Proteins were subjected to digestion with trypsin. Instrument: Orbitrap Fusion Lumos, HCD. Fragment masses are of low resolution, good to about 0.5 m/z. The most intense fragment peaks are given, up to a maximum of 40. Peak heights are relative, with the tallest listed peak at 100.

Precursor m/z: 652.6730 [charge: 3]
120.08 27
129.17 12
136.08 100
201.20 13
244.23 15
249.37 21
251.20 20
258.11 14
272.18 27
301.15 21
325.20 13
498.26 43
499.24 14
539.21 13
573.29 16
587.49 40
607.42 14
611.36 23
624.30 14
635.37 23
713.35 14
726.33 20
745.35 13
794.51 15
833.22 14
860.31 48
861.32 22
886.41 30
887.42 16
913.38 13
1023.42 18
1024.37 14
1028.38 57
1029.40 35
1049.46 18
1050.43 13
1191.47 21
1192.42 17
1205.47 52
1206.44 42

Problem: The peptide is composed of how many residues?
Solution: Residue count: 16.

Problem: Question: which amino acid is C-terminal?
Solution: Arginine, i.e. R.

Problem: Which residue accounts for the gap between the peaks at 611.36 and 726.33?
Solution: The gap amounts to 114.97; the matching residue is aspartate (D) at residue mass 115.03.

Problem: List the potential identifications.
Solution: WNIPIGLLYC(cam)DLPEPR
Confidence: 99%

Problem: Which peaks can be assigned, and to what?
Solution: Y immonium = 136.08, y4 = 498.26, y7 = 886.41, y2 = 272.18, y5 = 611.36, b2 = 301.15, y6 = 726.33, y8 = 1049.46, y7 isotope = 887.42, b7 = 794.51, b5 = 624.30, y4 isotope = 499.24, y3++ = 201.20, y8 isotope = 1050.43